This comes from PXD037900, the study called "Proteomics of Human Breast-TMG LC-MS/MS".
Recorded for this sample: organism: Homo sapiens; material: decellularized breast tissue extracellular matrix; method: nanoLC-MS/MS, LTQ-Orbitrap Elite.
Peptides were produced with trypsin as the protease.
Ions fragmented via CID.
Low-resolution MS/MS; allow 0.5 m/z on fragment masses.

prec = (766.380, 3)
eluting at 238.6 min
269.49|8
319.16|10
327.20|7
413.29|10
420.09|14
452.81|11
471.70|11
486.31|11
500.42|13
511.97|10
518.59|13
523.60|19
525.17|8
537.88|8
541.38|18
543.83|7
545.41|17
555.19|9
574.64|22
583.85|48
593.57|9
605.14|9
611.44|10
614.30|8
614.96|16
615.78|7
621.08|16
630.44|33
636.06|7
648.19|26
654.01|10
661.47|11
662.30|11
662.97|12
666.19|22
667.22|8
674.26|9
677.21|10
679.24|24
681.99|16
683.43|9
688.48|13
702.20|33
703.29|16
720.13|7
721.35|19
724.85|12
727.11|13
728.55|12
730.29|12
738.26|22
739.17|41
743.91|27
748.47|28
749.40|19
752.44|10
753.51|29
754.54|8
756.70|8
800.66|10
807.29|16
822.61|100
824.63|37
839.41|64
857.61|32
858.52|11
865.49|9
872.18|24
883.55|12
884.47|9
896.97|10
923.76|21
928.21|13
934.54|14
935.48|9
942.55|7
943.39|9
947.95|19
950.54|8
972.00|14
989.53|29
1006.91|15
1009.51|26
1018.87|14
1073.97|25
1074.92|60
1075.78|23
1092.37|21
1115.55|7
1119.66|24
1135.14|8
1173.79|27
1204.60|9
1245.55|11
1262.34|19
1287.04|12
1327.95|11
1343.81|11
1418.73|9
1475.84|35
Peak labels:
b10²⁺: 518.59
y4: 555.19
b13²⁺: 681.99
b7: 753.51
b7 M+1: 754.54
y7 or b16²⁺: 822.61
b8: 824.63
b17²⁺: 872.18
b20²⁺: 1074.92
b14: 1475.84
Possible identities:
1. NVFYTGAAPNQQAIPAVEYLM	75%
2. anything else	25%
Neutral mass: 2296.118 Da